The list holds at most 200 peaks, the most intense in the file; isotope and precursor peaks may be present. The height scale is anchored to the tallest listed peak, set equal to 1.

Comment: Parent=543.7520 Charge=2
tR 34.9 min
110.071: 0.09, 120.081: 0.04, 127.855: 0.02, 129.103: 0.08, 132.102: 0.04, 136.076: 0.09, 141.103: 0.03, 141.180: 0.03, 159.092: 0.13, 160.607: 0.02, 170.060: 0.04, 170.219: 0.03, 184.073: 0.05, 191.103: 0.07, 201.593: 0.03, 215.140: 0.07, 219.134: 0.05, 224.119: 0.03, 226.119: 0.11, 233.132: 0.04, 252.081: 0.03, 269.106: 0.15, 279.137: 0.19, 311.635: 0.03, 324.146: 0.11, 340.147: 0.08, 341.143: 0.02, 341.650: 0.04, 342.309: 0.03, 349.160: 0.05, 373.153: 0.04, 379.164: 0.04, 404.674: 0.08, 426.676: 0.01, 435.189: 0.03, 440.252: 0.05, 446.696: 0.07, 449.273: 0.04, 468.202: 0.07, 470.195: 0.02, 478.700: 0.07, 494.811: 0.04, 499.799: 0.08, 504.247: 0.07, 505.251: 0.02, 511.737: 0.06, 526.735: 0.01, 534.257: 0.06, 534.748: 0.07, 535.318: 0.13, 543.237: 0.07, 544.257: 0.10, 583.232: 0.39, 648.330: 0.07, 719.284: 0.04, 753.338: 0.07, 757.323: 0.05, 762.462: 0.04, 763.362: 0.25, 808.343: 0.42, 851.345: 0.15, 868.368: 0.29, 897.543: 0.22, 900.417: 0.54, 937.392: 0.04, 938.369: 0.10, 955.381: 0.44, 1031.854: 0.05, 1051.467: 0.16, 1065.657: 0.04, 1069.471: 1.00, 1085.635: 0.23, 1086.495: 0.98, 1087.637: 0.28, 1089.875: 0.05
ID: WHDRSADSL - 99%
Monoisotopic mass: 1085.4890 Da | Error: +0.4 ppm | Intensity explained: 33% | Backbone bonds with an ion: 6 of 8 | Protein match: Nesprin-1 (SYNE1, Q8NF91) | Protein's organism: Homo sapiens | Stretches of unproven order: R4-A6
Marked peaks: 110.071 immonium H, 132.102 y1, 159.092 immonium W, 219.134 y2, 324.146 b2, 534.748 p-H2O^2, 648.330 y6, 753.338 b6, 763.362 y7, 851.345 b7-NH3, 868.368 b7, 900.417 y8, 937.392 b8-H2O, 938.369 b8-NH3, 1086.495 p
Likely co-fragmented peptide: MHAQDPQM[Oxidation]L [z=2] - 269.106 b2, 279.137 y2, 340.147 b3, 468.202 b4, 504.247 y4, 583.232 b5, 808.343 b7, 955.381 b8

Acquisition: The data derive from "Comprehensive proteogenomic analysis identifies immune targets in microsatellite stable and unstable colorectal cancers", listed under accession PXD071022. The sample was obtained from Homo sapiens. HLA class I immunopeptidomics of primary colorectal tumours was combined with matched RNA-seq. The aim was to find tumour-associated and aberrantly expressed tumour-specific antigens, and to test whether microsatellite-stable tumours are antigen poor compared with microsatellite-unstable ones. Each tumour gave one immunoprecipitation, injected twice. Conditions of this sample: material: primary tumor tissue (colon); clinical group: colorectal adenocarcinoma; extract: HLA class I peptides (W6/32 immunoprecipitation). The workflow contained no protease digestion step. Run on Orbitrap Ascend.